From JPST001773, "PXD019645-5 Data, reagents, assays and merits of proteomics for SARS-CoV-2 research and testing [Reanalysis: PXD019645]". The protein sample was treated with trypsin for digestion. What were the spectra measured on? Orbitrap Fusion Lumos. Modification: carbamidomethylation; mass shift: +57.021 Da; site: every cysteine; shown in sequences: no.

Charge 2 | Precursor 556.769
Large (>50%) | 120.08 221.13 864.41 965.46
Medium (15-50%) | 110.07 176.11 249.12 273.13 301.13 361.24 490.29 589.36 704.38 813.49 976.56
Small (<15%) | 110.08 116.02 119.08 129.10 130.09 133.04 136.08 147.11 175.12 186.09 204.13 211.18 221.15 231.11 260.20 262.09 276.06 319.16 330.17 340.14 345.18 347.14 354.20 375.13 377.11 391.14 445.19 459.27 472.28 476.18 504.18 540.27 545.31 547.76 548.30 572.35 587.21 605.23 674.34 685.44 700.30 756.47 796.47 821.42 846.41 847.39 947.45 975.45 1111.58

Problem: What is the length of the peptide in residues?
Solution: Its length is 9 residues.

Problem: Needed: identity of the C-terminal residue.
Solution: That is lysine (K).

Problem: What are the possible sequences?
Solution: FTCDVETLK, 99%

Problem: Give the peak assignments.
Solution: 864.41: y7; 120.08: F immonium; 965.46: y8; 221.13: a2; 704.38: y6; 589.36: y5; 361.24: y3; 249.12: b2; 490.29: y4; 147.11: y1; 133.04: C(cam) immonium; 276.06: int(CD); 547.76: p-H2O^2+; 129.10: y1-H2O; 260.20: y2; 947.45: y8-H2O; 130.09: y1-NH3; 375.13: int(CDV); 391.14: b3-H2O; 847.39: y7-NH3; 846.41: y7-H2O; 504.18: int(CDVE); 262.09: int(TC); 472.28: y4-H2O; 377.11: int(TCD); 231.11: b2-H2O; 445.19: int(DVET); 330.17: int(VET)

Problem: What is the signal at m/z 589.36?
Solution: Identity of m/z 589.36: y5 - the last 5 residues (VETLK), charge 1+.

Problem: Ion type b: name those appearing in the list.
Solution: b2.

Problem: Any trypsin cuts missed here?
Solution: No, none.

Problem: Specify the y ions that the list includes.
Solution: y1, y2, y3, y4, y5, y6, y7 and y8.